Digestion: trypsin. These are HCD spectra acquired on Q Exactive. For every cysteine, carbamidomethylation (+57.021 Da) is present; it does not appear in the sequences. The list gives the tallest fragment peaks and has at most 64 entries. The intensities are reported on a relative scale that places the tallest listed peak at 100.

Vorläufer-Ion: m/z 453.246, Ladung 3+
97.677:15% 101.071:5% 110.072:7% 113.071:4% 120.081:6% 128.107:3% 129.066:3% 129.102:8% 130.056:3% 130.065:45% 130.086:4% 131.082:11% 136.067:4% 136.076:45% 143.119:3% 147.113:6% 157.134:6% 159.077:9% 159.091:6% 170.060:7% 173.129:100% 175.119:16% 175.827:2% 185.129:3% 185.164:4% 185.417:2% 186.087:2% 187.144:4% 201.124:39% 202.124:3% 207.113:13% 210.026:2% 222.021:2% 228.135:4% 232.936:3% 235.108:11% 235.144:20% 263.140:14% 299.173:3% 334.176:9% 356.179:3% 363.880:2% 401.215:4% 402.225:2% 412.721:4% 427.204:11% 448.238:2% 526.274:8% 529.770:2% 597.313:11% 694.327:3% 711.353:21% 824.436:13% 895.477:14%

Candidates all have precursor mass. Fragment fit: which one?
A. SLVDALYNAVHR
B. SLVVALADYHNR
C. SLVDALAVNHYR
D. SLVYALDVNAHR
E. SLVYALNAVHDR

E, namely SLVYALNAVHDR. Count the b and y ions that match: 3 for A, 3 for B, 3 for C, 9 for D and 12 for E.

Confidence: 99%
Peak annotations:
- a2, 173.129
- Y immonium, 136.076
- b2, 201.124
- y6, 711.353
- int VY-CO, 235.144
- y1, 175.119
- y8, 895.477
- int VY, 263.140
- int YA-CO, 207.113
- y7, 824.436
- int YA, 235.108
- y5, 597.313
- y3, 427.204
- int VYA, 334.176
- y4, 526.274
- H immonium, 110.072
- int AL-CO, 157.134
- int LN, 228.135
- y7 2+, 412.721
- int AL, 185.129
- int ALN, 299.173
- y6-NH3, 694.327
- y6 2+, 356.179
- b2 iso1, 202.124
- y8 2+, 448.238
- y9 2+, 529.770
- int NA, 186.087